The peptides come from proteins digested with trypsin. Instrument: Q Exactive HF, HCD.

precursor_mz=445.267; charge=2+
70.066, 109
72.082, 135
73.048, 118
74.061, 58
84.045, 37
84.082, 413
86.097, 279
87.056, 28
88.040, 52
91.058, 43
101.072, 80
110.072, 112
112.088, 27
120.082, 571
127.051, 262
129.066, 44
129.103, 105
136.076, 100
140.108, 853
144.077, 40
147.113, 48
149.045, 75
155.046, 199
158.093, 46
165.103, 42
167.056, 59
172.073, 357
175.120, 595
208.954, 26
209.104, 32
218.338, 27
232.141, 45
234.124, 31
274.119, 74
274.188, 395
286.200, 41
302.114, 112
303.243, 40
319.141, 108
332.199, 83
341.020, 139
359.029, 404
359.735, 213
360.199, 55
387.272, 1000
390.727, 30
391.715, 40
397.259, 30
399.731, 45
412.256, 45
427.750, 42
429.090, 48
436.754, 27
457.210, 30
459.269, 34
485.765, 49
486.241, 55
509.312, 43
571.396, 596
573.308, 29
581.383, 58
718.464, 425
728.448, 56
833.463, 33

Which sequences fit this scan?
GNFK[Propionyl]LVR [high, 90%]

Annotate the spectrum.
y_1 at 175.12, y_2 at 274.19, y_3 at 387.27, y_4 at 571.40, y_4^2+ at 286.20, y_5 at 718.46, y_5^2+ at 359.74, b_2 at 172.07, b_3 at 319.14, y_1-NH3 at 158.09, b_2-NH3 at 155.05, b_3-NH3 at 302.11, b_4-NH3 at 486.24, a_2 at 144.08, parent-NH3^2+ at 436.75, internal FK[Propionyl] at 332.20, V immonium at 72.08, L/I immonium at 86.10, N immonium at 87.06, R-NH3 immonium at 112.09, F immonium at 120.08

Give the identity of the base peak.
m/z 387.272 represents y_3, namely the last 3 residues (LVR), charge 1+.

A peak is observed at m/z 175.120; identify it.
The signal at m/z 175.120 corresponds to y_1, namely the last residue (R), charge 1+.

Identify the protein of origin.
Eukaryotic translation initiation factor 2 subunit 3 (EIF2S3, P41091), residues 122 to 128.

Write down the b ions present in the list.
b2 and b3.